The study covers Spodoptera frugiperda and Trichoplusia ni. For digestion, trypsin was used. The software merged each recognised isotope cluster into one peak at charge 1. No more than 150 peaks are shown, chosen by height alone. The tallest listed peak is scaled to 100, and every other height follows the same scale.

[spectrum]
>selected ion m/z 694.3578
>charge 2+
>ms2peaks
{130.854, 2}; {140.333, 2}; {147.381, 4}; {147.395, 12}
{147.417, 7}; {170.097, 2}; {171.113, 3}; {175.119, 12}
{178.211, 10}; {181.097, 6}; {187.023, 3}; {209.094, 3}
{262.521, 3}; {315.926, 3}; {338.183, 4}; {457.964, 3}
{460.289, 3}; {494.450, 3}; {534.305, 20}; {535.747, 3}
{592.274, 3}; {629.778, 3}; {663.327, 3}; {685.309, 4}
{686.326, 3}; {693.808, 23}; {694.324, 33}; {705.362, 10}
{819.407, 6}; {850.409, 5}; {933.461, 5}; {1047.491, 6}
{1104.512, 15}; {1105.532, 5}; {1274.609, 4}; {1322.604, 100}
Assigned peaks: y1 +R (175.119) | y2 +Y (338.183) | y4 +PV (534.305) | y6 +GN (705.362) | y7 +N (819.407) | y8 +N (933.461) | y9 +N (1047.491) | y10 +G (1104.512) | y12 +GI (1274.609) | b2 +IG (171.113)
Putative peptide: IGIGNNNGNPVYR 99%
Mods: none
Molecular formula: C59H94N20O19
Monoisotopic mass: 1386.7004 Da
Precursor mass error: +0.5 ppm
Explained intensity: 25%
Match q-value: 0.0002
Neutral mass: 1386.701 Da